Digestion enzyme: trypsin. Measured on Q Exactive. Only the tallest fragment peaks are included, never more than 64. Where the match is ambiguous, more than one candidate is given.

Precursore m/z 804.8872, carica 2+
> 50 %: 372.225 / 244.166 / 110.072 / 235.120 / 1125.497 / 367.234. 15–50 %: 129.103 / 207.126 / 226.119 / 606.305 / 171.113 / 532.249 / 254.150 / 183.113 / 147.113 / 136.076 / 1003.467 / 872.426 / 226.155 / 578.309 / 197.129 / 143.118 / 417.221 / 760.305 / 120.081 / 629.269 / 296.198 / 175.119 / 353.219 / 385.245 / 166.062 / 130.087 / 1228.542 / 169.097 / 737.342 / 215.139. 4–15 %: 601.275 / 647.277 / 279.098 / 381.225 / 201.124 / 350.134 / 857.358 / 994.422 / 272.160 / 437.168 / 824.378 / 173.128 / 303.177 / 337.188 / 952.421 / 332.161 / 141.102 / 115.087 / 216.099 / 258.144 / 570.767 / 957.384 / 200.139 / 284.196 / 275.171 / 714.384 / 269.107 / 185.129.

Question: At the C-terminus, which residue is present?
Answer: Lysine [K].

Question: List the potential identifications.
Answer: [-17.0265]-QFLPHMSAGFEHPK - almost certain, 99%

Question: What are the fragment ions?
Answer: 147.113 y1, 244.166 y2, 381.225 y3, 872.426 y8, 1003.467 y9, 570.767 y10 2+, 606.305 b5, 737.342 b6, 824.378 b7, 1228.542 b11, 129.103 y1-H2O, 130.087 y1-NH3, 226.155 y2-H2O, 578.309 a5, 216.099 int(SAG), 110.072 immonium H, 120.081 immonium F

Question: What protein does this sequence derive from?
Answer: Spermidine synthase (spe-3, Q9Y8H7), residues 128 to 141.

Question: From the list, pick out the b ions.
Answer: b5, b6, b7 and b11.

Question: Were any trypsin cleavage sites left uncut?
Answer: No missed cleavages.

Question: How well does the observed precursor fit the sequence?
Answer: The calculated m/z is 804.8850, so the error is +2.7 ppm.